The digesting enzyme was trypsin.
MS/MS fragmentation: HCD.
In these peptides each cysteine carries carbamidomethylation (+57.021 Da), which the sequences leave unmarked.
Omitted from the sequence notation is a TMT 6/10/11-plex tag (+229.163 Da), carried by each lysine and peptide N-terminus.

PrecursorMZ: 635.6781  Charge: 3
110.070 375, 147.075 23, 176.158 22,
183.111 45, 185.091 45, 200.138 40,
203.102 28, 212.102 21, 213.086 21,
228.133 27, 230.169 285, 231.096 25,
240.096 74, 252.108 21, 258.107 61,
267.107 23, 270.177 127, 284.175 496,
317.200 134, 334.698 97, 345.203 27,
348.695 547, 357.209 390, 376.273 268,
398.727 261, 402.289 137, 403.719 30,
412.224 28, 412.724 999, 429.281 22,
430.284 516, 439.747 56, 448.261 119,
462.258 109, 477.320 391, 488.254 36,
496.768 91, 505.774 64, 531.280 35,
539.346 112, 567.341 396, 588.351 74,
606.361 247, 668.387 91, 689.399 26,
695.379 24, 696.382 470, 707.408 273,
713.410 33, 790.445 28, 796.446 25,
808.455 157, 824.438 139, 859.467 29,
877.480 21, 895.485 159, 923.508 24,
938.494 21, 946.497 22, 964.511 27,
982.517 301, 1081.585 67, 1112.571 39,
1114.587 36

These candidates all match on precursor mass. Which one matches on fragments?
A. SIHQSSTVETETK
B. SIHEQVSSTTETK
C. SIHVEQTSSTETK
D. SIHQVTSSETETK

Option B: SIHEQVSSTTETK. Number of matched b and y ions: 8 for A, 19 for B, 11 for C and 10 for D.

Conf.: 99%
Peak annotations: 376.27: y_1, 477.32: y_2, 606.36: y_3, 707.41: y_4, 808.46: y_5, 895.49: y_6, 982.52: y_7, 1081.59: y_8, 317.20: b_1, 430.28: b_2, 567.34: b_3, 284.18: b_3++, 696.38: b_4, 348.70: b_4++, 824.44: b_5, 412.72: b_5++, 923.51: b_6, 462.26: b_6++, 505.77: b_7++, 588.35: y_3-H2O, 689.40: y_4-H2O, 345.20: y_4-H2O++, 790.45: y_5-H2O, 877.48: y_6-H2O, 964.51: y_7-H2O, 403.72: b_5-H2O++, 496.77: b_7-H2O++, 402.29: a_2, 539.35: a_3, 668.39: a_4, 796.45: a_5, 185.09: TT-H2O internal, 200.14: QV-CO internal, 203.10: TT internal, 213.09: TE-H2O internal, 228.13: QV internal, 231.10: TE internal, 240.10: EQ-H2O internal, 258.11: EQ internal, 267.11: HE internal, 110.07: immonium H, 230.17: intact tag